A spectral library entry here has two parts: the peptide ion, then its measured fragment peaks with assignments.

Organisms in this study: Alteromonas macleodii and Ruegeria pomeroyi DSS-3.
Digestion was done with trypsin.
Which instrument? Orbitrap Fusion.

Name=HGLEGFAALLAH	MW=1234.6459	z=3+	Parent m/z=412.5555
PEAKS
156.076,100 "y1"
156.089,4
157.134,15 "internal-AL-CO"
159.076,2
175.119,11
181.108,4
185.128,10 "internal-AL"
187.108,4
195.087,29 "b2"
199.179,3 "internal-LL-CO"
207.113,3
209.103,12 "y2-H2O"
211.145,3
218.150,2
226.119,3
227.113,57 "y2"
227.175,4 "internal-LL"
232.140,8
244.165,5
256.166,11 "internal-AAL"
258.108,2
280.176,3 "a3"
282.145,3
288.203,4
290.161,16 "b3-H2O"
297.133,3
298.213,9 "internal-ALL"
305.160,4
308.172,10 "b3"
322.188,4 "y3-H2O"
340.197,31 "y3"
369.247,3 "internal-AALL"
415.053,3
418.202,3
419.200,3 "b4-H2O"
437.217,4 "b4"
453.280,24 "y4"
455.146,3
466.241,9 "a5"
476.225,5 "b5-H2O"
490.278,3
494.235,63 "b5"
505.125,4
524.317,20 "y5"
595.358,9 "y6"
613.313,15 "a6"
623.289,4 "b6-H2O"
641.302,42 "b6"
712.337,16 "b7"
END
Estimated confidence: 0.99